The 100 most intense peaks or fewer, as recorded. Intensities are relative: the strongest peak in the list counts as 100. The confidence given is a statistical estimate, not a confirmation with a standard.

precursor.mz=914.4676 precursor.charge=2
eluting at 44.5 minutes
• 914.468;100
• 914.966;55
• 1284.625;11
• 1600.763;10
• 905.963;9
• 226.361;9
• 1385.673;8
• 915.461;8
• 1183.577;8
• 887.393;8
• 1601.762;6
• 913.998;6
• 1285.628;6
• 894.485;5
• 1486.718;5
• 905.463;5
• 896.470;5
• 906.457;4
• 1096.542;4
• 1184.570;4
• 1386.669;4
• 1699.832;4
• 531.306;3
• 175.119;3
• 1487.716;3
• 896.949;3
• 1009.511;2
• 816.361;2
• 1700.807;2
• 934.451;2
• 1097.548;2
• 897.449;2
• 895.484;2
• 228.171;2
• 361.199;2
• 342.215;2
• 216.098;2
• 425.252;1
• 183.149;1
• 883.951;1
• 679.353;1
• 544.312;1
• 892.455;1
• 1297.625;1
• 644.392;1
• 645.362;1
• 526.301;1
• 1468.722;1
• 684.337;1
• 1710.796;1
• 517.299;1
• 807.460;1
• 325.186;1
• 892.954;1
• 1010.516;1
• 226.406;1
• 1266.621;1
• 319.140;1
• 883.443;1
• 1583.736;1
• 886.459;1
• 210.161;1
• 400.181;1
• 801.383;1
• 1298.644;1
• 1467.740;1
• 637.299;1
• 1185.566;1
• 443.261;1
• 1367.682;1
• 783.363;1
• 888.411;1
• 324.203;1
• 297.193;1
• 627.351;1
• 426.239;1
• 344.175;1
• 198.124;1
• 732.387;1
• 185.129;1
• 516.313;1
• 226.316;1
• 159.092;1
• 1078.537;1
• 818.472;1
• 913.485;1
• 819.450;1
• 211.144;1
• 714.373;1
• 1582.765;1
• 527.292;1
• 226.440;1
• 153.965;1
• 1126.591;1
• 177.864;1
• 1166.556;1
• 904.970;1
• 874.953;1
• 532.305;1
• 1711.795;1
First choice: KVNTTTSSDSYIGLWR, probability 0.99
Formula: C80H126N22O27; Intensity explained: 83%; Bond coverage: 14 of 15; From protein: Protein furry homolog-like (FRYL, O94915); Protein positions: 850-865; Protein's organism: Homo sapiens; Order taken from the database: G13-L14
Labelled peaks:
175.119: y1
361.199: y2
531.306: y4
644.392: y5
807.460: y6
894.485: y7
1009.511: y8
1096.542: y9
1183.577: y10
1284.625: y11
1385.673: y12
1486.718: y13
1600.763: y14
1699.832: y15
228.171: b2
342.215: b3
443.261: b4
544.312: b5
645.362: b6
732.387: b7
934.451: b9
1297.625: b12
1467.740: b14
344.175: y2-NH3
1078.537: y9-H2O
1166.556: y10-NH3
1266.621: y11-H2O
684.337: y12-H2O(2+)
1468.722: y13-H2O
1582.765: y14-H2O
1583.736: y14-NH3
210.161: b2-H2O
211.144: b2-NH3
324.203: b3-H2O
325.186: b3-NH3
425.252: b4-H2O
426.239: b4-NH3
526.301: b5-H2O
627.351: b6-H2O
714.373: b7-H2O
516.313: a5
906.457: a9
905.463: precursor-H2O(2+)
905.963: precursor-NH3(2+)
914.468: precursor(2+)
216.098: int. NT
159.092: Imm-W
532.305: y4 13C
895.484: y7 13C
914.966: precursor(2+) 13C
915.461: precursor(2+) 13C2
1010.516: y8 13C
1097.548: y9 13C
1184.570: y10 13C
1185.566: y10 13C2
1285.628: y11 13C
1386.669: y12 13C
1487.716: y13 13C
1601.762: y14 13C

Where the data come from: Species of origin: Homo sapiens. Pan-14-3-3 antibody immunoprecipitation from 1 mg lysate on protein A/G magnetic beads, on-bead trypsin digestion, C18 desalting; nanoLC C18 50 cm, 68 min gradient, Orbitrap Exploris 480, DDA HCD positive mode. The sample: strain: MCF7; material: cells; extract: pan-14-3-3 immunoprecipitation. The proteins were cleaved with trypsin. The peptide ions were fragmented by HCD; the mass spectrometer was Orbitrap Exploris 480.